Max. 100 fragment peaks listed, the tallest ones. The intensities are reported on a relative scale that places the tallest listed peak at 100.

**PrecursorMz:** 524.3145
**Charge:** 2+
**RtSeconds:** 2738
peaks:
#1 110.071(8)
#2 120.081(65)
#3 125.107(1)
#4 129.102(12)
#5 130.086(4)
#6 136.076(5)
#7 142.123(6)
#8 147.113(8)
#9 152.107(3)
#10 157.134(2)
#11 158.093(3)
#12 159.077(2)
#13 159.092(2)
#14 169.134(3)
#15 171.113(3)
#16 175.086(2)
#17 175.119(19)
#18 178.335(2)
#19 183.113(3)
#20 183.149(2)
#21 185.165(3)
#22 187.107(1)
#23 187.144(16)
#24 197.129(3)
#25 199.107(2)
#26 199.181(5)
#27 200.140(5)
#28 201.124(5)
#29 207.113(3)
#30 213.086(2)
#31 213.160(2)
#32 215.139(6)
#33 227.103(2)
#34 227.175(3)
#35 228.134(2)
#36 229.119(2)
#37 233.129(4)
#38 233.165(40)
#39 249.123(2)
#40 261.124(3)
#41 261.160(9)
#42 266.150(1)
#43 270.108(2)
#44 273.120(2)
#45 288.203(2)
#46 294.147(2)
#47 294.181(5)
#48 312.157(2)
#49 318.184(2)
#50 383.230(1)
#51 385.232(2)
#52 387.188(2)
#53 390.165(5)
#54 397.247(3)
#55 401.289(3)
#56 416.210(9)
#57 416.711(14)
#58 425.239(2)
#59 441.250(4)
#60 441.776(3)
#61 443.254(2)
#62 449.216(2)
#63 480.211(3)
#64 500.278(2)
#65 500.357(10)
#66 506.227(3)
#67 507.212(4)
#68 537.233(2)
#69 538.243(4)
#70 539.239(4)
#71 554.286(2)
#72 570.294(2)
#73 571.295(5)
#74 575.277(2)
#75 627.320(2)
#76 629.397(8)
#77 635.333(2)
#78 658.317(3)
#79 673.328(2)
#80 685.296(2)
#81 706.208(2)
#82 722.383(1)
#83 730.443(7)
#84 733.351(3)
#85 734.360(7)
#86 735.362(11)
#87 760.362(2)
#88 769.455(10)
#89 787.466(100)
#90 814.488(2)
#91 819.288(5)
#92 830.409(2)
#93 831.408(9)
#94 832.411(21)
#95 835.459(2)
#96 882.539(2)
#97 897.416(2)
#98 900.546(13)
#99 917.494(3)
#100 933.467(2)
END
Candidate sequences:
1. FLGTEVLLR 99%
Elemental formula: C49H82N12O13; Monoisotopic mass: 1046.6124 Da; Precursor mass error: +1.9 ppm; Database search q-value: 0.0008; From protein: RNA-binding protein 12B (RBM12B, Q8IXT5); Residues: 465-473; Organism: Homo sapiens; Measured neutral mass: 1046.614 Da
What each peak is: 175.119 (y1) | 288.203 (y2) | 401.289 (y3) | 500.357 (y4) | 629.397 (y5) | 730.443 (y6) | 787.466 (y7) | 900.546 (y8) | 261.160 (b2) | 318.184 (b3) | 158.093 (y1-NH3) | 769.455 (y7-H2O) | 385.232 (y7-H2O²⁺) | 882.539 (y8-H2O) | 441.776 (y8-H2O²⁺) | 233.165 (a2) | 159.077 (internal GT) | 171.113 (internal LG) | 185.165 (internal VL-CO) | 199.181 (internal LL-CO) | 201.124 (internal EV-CO) | 213.160 (internal VL) | 227.175 (internal LL) | 229.119 (internal EV) | 387.188 (internal GTEV) | 120.081 (imm F)

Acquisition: Species sampled: Homo sapiens. Sample conditions: strain: HEK293T; material: cells; genotype: overexpression of Flag-tagged Amuc_2172; treatment: bait: Flag-Amuc_2172; extract: anti-Flag immunoprecipitation. Protein digestion was performed with trypsin. Recorded with HCD fragmentation (instrument: Orbitrap Fusion Lumos).